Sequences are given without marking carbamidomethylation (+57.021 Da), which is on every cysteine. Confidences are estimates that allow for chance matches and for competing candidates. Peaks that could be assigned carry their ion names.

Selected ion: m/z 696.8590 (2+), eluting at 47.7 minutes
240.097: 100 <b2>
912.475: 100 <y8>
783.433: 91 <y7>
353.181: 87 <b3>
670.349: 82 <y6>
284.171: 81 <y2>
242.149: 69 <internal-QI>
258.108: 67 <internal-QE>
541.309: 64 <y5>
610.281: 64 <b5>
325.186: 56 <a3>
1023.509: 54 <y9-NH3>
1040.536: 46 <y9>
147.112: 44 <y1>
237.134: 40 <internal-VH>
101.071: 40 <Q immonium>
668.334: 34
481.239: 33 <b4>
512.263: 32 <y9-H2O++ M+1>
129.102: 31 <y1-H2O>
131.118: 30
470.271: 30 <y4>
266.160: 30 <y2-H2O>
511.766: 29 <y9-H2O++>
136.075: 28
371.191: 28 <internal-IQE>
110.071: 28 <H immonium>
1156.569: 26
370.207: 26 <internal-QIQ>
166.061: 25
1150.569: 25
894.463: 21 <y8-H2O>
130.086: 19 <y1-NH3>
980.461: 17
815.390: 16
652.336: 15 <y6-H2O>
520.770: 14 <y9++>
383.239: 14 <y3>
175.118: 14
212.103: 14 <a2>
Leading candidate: [Gln->pyro-Glu]-QQIQELEASVHK
Estimated confidence: 0.99
Modified residues: cyclisation to pyroglutamate on the N-terminus
Chemical formula: C60H97N17O21
Monoisotopic mass: 1391.7045 Da
Share of listed intensity explained: 87%
Cleavages seen: 10 of 11
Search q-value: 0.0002
Source protein: Myosin-10-like (LOC116307794, A0A6P8J216)
Measured neutral mass: 1391.703 Da
Residues the ladder does not order: Q1-Q2

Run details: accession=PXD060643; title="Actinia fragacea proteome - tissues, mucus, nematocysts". The sample analysed here came from Actinia fragacea. Conditions of this sample: material: nematocysts; extract: SDT buffer protein extract, trypsin digest. Cleavage enzyme: trypsin. The data come from Q Exactive HF.